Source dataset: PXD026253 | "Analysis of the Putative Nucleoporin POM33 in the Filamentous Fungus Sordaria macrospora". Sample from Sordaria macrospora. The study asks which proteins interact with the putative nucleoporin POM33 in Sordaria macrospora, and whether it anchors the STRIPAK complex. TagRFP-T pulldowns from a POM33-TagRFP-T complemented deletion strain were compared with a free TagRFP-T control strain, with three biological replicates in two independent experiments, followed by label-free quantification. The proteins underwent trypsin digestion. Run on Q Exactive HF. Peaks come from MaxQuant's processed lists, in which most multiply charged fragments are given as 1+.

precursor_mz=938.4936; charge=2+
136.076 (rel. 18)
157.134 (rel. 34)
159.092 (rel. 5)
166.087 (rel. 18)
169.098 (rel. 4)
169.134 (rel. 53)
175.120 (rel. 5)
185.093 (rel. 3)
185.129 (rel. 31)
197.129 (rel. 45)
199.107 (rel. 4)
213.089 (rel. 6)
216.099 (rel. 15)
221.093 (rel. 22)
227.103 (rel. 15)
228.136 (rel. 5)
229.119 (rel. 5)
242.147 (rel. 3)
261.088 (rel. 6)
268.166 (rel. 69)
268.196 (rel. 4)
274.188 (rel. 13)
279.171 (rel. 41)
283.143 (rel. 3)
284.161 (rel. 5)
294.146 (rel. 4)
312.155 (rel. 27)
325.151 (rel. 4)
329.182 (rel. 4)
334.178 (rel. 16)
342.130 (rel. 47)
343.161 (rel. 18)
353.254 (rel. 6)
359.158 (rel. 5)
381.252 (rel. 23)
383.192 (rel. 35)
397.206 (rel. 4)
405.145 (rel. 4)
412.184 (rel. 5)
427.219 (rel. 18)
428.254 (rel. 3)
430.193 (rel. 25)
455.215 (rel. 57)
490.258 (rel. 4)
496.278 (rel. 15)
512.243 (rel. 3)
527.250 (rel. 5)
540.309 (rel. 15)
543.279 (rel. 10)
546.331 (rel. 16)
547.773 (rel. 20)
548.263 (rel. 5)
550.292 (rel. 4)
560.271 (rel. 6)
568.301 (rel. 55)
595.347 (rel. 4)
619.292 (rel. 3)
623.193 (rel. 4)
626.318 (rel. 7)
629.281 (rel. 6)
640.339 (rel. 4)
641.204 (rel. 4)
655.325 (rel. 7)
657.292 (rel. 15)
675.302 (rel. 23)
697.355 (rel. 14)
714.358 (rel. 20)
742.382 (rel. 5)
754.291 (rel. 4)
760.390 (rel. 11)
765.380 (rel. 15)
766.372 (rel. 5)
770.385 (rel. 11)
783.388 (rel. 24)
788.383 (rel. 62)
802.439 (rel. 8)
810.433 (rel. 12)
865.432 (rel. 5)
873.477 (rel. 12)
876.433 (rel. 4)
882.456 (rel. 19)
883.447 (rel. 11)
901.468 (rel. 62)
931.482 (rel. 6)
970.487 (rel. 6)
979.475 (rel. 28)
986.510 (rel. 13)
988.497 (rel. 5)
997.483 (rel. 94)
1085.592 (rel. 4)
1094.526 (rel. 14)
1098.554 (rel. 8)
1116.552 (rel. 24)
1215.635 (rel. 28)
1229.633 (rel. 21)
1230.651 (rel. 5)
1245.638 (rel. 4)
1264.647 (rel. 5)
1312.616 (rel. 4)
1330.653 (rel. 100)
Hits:
1. YGIPEDIISQVDPVALF, probability 99%
PTMs: none
Molecular formula: C88H134N18O27
Share of listed intensity explained: 54%
Backbone bonds with an ion: 12 of 16
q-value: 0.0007
Organism: Sordaria macrospora
Precursor neutral mass: 1874.973 Da
Peptide ends: one end was not made by the enzyme
Stretches of unproven order: Y1-G2, P4-E5, P13-A15
Ions assigned: imm Y (136.076), y1 (166.087), b2 (221.093), int GIP (268.166), y2 (279.171), int VDP (312.155), int ISQ (329.182), b3 (334.178), int PED (342.130), int QVD (343.161), int PVAL (381.252), int DPVA (383.192), int GIPE (397.206), int ISQV (428.254), int SQVD (430.193), int IPED (455.215), y5 (546.331), b5 (560.271), int PEDII (568.301), b6-H2O (657.292), b6 (675.302), a7 (760.390), b7-H2O (770.385), b7 (788.383), a8 (873.477), b8-H2O (883.447), b8 (901.468), b9-H2O (970.487), b9 (988.497), b10-H2O (1098.554), b10 (1116.552), b11 (1215.635), b12 (1330.653)